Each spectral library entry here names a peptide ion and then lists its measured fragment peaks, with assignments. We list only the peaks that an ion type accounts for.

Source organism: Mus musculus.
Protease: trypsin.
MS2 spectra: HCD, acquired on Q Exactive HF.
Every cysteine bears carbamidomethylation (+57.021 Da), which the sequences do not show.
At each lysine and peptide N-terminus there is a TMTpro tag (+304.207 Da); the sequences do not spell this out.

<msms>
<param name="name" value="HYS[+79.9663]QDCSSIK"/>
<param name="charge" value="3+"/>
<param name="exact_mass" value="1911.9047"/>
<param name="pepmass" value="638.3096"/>
<mass>136.08 221.64 303.17 305.21 337.68 401.71 414.28 442.27 451.32 459.23 508.21 539.24 564.40 577.35 605.34 651.44 674.36 738.47 898.50 917.45</mass>
<y>360 90 42 221 232 231 333 831 1000 741 72 88 293 58 137 247 133 167 46 91</y>
<annotation>"imm. Y" "b1^2+" "b2^2+" "cleaved tag" "b3-98^2+" "b4-98^2+" "a1" "b1" "y1" "b5-98^2+" "b5^2+" "b6-98^2+" "y2" "a2" "b2" "y3" "b3-98" "y4" "y5" "b5-98"</annotation>
</msms>
Confidence: confident

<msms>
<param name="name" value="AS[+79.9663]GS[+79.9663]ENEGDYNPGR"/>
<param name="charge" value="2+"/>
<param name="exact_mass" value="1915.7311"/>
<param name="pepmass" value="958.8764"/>
<mass>136.08 158.09 175.12 305.21 312.17 329.19 348.26 376.25 426.21 443.24 445.27 502.29 606.30 778.35 907.39 1021.43 1150.47</mass>
<y>73 78 293 266 237 348 169 214 92 78 122 53 1000 193 74 88 71</y>
<annotation>"imm. Y" "y1-17" "y1" "cleaved tag" "y3-17" "y3" "a1" "b1" "y4-17" "y4" "b2-98" "b3-98" "y5" "y7" "y8" "y9" "y10"</annotation>
</msms>
Confidence: confident